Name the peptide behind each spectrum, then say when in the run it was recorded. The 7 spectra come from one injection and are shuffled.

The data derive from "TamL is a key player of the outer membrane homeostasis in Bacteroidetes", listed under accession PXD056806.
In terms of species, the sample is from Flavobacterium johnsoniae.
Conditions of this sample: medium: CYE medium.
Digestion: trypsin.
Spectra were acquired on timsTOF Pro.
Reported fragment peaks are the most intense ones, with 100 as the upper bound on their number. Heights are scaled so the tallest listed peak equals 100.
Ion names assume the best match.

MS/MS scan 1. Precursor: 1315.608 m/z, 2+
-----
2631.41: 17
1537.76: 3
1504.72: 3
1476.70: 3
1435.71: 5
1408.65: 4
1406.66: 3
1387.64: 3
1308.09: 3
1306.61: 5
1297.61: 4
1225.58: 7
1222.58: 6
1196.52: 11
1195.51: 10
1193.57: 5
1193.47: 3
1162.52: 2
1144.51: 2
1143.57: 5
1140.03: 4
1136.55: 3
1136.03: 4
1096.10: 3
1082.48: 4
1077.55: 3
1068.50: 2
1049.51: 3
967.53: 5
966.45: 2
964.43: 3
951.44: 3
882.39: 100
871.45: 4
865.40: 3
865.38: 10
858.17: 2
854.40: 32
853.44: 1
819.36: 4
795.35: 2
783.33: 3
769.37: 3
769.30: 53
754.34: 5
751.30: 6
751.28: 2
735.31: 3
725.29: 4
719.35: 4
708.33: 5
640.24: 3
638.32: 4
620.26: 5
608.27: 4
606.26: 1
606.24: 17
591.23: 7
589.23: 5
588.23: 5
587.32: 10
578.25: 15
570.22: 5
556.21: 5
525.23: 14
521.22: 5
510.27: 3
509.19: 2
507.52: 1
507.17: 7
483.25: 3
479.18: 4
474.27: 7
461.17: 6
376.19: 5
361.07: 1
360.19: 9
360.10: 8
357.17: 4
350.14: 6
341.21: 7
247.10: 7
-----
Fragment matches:
247.10 → y3
360.19 → y4
587.32 → y6
966.45 → y9
1225.58 → y12
1435.71 → y14
360.10 → b3
507.17 → b4
606.24 → b5
769.30 → b6
882.39 → b7
1195.51 → b10
1476.70 → b13
588.23 → b5-H2O
751.30 → b6-H2O
1387.64 → b12-H2O
479.18 → a4
578.25 → a5
854.40 → a7
1306.61 → prec-H2O^2
1196.52 → b10 iso1
Suggested sequence: EDDFVYLPTDPLASTSYENILGGN (confidence 99%)
Elution time: 83.6 minutes

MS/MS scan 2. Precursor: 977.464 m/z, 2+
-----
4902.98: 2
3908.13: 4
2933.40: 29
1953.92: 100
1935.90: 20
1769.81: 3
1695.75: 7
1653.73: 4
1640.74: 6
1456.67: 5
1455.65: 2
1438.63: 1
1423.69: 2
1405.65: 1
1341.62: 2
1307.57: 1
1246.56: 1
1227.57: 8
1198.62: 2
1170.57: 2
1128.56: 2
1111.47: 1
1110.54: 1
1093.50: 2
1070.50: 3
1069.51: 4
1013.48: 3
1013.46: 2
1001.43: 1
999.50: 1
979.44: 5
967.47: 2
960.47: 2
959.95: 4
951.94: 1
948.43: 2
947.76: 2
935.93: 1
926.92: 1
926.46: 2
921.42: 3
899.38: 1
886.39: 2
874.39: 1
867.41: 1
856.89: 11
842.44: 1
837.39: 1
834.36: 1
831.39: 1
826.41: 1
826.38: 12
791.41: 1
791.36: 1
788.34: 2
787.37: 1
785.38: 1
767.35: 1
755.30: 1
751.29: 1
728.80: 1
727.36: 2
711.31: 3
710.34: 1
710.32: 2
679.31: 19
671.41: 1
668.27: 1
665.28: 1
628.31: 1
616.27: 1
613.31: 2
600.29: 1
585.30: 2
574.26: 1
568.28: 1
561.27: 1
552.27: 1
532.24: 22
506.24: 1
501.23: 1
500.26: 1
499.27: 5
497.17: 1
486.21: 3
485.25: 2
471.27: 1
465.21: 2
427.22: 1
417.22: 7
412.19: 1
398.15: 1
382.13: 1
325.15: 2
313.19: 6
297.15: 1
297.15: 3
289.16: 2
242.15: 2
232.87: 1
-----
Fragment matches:
289.16 → y2
417.22 → y4
532.24 → y5
679.31 → y6
826.38 → y7
1069.51 → y10
1170.57 → y11
1227.57 → y12
1341.62 → y13
1455.65 → y14
856.89 → y16^2
242.15 → b2
313.19 → b3
499.27 → b4
613.31 → b5
727.36 → b6
1128.56 → b11
1438.63 → y14-NH3
1695.75 → y16-NH3
710.32 → b6-NH3
767.35 → b7-NH3
867.41 → b8-H2O
1110.54 → b11-H2O
1405.65 → b13-NH3
471.27 → a4
1953.92 → prec
486.21 → internal AWNN
Suggested sequence: IQAWNNGTGSVFFN(+0.98)GANR (confidence 99%)
Elution time: 67.8 minutes

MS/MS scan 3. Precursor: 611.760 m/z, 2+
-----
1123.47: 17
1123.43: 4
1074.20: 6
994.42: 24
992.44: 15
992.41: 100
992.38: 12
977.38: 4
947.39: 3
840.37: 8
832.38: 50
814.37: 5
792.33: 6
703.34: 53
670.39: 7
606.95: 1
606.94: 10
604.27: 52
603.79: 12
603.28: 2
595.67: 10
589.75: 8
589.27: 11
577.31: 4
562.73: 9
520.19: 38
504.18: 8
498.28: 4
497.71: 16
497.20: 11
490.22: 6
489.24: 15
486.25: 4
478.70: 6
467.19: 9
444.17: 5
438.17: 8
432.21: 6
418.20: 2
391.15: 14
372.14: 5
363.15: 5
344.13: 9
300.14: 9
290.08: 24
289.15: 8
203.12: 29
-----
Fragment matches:
418.20 → y3
489.24 → y4
604.27 → y5
703.34 → y6
832.38 → y7
992.41 → y8
1123.47 → y9
391.15 → b3
520.19 → b4
814.37 → y7-H2O
203.12 → a2
363.15 → a3
290.08 → internal C(+57.02)E
Suggested sequence: VMC(+57.02)EVN(+0.98)AENR (confidence 98%)
Elution time: 16.1 minutes

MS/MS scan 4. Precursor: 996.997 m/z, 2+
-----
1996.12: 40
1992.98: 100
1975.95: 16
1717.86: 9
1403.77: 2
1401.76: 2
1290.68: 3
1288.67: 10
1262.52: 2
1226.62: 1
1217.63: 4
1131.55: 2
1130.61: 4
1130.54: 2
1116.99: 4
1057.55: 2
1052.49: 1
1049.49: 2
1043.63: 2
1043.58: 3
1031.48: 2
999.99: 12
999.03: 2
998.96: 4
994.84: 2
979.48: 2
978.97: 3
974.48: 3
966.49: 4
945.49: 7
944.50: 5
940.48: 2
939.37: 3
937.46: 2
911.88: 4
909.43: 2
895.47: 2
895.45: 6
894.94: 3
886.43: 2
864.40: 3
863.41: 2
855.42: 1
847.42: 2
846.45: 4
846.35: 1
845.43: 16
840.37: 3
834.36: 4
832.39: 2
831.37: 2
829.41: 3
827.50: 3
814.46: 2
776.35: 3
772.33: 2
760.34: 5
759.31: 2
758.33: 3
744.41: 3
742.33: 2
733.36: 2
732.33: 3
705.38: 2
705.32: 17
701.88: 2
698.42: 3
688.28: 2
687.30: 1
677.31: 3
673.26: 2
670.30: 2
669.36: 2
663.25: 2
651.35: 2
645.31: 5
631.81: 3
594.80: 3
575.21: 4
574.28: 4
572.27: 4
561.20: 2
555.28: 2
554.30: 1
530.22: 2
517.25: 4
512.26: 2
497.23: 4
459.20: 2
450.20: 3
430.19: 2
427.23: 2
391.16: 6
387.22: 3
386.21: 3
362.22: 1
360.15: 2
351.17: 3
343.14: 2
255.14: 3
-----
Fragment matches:
517.25 → y4
574.28 → y5
645.31 → y6
845.43 → y8
944.50 → y9
1043.58 → y10
1130.61 → y11
1217.63 → y12
1288.67 → y13
1401.76 → y14
1717.86 → y17
894.94 → y18^2
391.16 → b4
705.32 → b7
776.35 → b8
1049.49 → b11
886.43 → y18-NH3^2
575.21 → b6-NH3
687.30 → b7-H2O
846.35 → b9-NH3
1031.48 → b11-H2O
1130.54 → b12-H2O
1131.55 → b12-NH3
1992.98 → prec
386.21 → internal SNLA
430.19 → internal N(+0.98)SNL
895.45 → y18^2 iso1
Suggested sequence: GFAN(+0.98)SNLASSVVLSAGMNPR (confidence 85%); else GFANSN(+0.98)LASSVVLSAGMNPR (confidence 15%)
Elution time: 73.5 minutes

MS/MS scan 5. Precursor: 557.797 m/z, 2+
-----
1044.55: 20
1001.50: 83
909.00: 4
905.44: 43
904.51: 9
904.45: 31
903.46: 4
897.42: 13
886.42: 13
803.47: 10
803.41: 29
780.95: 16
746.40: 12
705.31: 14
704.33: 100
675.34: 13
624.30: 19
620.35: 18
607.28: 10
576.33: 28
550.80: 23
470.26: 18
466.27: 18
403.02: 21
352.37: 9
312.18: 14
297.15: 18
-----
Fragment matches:
607.28 → y5
704.33 → y6
803.41 → y7
904.45 → y8
1001.50 → y9
Suggested sequence: IPTVPMAQ(+0.98)EK (confidence 90%)
Elution time: 43.1 minutes

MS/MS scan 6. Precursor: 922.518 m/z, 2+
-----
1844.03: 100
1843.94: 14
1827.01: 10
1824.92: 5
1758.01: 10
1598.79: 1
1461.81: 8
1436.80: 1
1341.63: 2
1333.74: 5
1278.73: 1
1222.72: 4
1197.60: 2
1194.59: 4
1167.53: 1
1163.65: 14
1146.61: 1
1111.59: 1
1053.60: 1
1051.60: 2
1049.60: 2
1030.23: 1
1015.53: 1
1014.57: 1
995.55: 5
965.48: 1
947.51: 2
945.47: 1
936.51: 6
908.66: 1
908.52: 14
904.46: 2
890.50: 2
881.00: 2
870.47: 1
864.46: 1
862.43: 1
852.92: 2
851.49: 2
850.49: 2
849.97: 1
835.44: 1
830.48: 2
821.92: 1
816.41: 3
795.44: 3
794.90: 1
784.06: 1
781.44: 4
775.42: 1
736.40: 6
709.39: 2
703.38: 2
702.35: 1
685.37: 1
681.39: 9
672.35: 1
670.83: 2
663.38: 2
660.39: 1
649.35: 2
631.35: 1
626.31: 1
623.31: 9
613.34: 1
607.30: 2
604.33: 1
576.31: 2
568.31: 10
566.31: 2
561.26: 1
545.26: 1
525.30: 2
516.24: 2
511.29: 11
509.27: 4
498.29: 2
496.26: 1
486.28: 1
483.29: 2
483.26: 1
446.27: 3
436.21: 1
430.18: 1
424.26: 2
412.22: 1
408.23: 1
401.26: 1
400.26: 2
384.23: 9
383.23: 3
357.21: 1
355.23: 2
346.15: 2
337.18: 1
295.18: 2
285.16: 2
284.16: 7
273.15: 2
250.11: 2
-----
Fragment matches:
408.23 → y3
509.27 → y4
623.31 → y5
736.40 → y6
936.51 → y8
1049.60 → y9
525.30 → y9^2
1163.65 → y10
1333.74 → y12
1461.81 → y13
830.48 → y15^2
284.16 → b3
383.23 → b4
511.29 → b5
568.31 → b6
681.39 → b7
795.44 → b8
908.52 → b9
995.55 → b10
1436.80 → b14
1146.61 → y10-NH3
663.38 → b7-H2O
890.50 → b9-H2O
355.23 → a4
483.29 → a5
1844.03 → prec
285.16 → internal VQG
424.26 → internal PVVQ
Suggested sequence: SPVVQGINISLLNTNFK (confidence 99%)
Elution time: 76.8 minutes

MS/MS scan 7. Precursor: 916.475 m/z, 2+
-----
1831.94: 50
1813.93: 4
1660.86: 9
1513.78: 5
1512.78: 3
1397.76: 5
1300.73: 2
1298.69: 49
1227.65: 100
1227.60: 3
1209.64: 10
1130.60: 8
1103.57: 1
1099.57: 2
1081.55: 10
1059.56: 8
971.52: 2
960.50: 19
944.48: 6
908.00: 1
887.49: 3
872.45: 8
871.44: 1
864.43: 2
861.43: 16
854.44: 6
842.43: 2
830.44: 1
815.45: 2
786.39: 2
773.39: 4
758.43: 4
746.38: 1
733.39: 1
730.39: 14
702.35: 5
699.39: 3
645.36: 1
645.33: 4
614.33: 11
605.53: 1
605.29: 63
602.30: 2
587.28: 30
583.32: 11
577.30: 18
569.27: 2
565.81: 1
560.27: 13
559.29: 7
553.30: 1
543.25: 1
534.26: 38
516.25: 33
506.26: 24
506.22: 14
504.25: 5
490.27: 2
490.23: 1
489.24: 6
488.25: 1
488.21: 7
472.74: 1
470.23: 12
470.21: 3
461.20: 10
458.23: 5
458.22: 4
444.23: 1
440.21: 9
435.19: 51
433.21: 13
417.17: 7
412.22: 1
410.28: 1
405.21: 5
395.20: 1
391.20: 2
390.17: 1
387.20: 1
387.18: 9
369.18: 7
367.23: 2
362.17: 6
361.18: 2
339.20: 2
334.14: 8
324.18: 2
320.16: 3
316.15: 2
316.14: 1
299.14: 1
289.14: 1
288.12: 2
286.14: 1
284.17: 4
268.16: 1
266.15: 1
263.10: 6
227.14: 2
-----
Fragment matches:
284.17 → y2
470.23 → y4
583.32 → y5
730.39 → y6
861.43 → y7
960.50 → y8
1059.56 → y9
1130.60 → y10
565.81 → y10^2
1227.65 → y11
614.33 → y11^2
1298.69 → y12
1397.76 → y13
699.39 → y13^2
1512.78 → y14
830.44 → y15^2
320.16 → b3
435.19 → b4
534.26 → b5
605.29 → b6
702.35 → b7
773.39 → b8
872.45 → b9
971.52 → b10
395.20 → y3-H2O
1209.64 → y11-H2O
417.17 → b4-H2O
516.25 → b5-H2O
587.28 → b6-H2O
854.44 → b9-H2O
506.26 → a5
577.30 → a6
1831.94 → prec
286.14 → internal DVA
334.14 → internal AFD
339.20 → internal VAPA
362.17 → internal FDV
433.21 → internal AFDV
1513.78 → y14 iso1
Suggested sequence: TAFDVAPAVVMFLGEHK (confidence 99%)
Elution time: 83.3 minutes